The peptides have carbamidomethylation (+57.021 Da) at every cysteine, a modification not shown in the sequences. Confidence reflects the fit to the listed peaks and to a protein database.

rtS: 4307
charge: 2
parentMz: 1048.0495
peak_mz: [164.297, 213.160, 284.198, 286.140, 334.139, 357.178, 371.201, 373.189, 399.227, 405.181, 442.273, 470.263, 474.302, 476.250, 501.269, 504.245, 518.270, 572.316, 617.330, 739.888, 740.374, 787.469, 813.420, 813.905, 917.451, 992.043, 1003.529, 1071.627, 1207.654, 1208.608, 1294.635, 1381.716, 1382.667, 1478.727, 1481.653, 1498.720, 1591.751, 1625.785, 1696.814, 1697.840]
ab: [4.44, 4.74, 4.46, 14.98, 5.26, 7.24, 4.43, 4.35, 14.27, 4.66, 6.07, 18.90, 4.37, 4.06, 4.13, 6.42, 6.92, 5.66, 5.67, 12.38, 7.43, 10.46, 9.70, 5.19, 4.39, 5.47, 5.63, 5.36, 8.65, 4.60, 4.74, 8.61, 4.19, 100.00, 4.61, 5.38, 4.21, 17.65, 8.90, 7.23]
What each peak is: y_4 at 474.302; y_7 at 787.469; y_9 at 1003.529; y_11 at 1207.654; y_13 at 1381.716; y_14 at 1478.727; y_14++ at 739.888; y_15 at 1625.785; y_15++ at 813.420; b_3 at 286.140; b_4 at 399.227; b_5 at 470.263; b_6 at 617.330; int VL at 213.160; int VLA at 284.198
ID: ADVLAFPSSGFTDLAEIVSR
Probability correct: 0.90
Modified residues: none; Molecular formula: C94H147N23O31; Calculated mass: 2094.0633 Da; Explained intensity: 64%; Cleavages seen: 9 of 19; Taxon: Homo sapiens

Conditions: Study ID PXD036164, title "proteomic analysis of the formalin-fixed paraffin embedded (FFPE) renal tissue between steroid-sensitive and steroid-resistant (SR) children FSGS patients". Sample from Homo sapiens. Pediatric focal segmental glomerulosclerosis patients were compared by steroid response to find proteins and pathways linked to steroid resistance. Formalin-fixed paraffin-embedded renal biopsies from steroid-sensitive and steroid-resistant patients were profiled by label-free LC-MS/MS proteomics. Conditions of this sample: material: kidney biopsy, formalin-fixed paraffin-embedded; clinical group: focal segmental glomerulosclerosis (children). Proteins were digested with trypsin. The peptide ions were fragmented by HCD; the mass spectrometer was Q Exactive HF.